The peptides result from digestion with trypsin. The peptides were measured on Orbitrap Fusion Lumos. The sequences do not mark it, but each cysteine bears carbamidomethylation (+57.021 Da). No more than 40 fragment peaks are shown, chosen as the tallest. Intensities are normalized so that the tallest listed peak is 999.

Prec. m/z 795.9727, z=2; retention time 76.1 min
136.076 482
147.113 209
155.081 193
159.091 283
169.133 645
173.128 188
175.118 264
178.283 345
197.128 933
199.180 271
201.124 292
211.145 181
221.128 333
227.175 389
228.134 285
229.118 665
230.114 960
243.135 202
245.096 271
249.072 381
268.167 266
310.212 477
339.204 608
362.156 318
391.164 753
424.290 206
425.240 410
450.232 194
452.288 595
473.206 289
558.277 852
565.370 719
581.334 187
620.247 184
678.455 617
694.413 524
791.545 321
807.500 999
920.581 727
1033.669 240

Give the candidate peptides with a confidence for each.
{"ILEPGLAILLPVIDD": "99%"}

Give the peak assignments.
199.180 (a2); 227.175 (b2); 249.072 (y2); 268.167 (internal-PGL); 310.212 (internal-LPV); 339.204 (internal-PGLA); 362.156 (y3); 425.240 (internal-PVID); 452.288 (internal-PGLAI); 558.277 (y5); 565.370 (internal-PGLAIL); 694.413 (b7); 807.500 (b8); 920.581 (b9); 1033.669 (b10)

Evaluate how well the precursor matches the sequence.
Theoretical m/z = 795.9713, thus error = +1.8 ppm.

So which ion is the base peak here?
m/z 807.500, ion b8, the first 8 residues (ILEPGLAI), charge 1+.

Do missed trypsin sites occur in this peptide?
The peptide contains none.